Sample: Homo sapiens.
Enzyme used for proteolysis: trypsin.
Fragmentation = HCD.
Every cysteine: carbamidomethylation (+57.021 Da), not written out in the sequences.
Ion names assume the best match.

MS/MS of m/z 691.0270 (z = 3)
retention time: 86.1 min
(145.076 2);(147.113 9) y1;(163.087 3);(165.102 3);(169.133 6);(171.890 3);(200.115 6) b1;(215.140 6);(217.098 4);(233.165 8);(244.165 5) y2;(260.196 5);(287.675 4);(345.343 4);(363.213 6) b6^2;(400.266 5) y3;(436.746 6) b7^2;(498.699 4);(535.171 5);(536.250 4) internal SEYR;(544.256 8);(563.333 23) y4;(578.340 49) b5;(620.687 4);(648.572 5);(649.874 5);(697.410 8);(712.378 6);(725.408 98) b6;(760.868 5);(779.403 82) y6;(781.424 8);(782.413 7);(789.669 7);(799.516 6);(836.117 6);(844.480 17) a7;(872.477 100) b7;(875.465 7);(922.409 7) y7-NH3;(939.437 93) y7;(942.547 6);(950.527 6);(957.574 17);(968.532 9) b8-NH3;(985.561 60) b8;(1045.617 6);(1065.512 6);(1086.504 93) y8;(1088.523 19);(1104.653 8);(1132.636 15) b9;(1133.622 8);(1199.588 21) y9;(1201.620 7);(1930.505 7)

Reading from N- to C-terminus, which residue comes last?
That is lysine (K).

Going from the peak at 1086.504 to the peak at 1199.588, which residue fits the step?
Spacing 113.084 -> leucine or isoleucine (L/I), residue mass 113.084.

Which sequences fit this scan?
[+43.0058]-RPPLAFFLFCSEYRPK
Conf.: near certain

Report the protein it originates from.
Nuclear autoantigen Sp-100 (SP100, P23497), residues 771 to 786.

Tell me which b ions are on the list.
b1, b5, b6, b7, b8 and b9.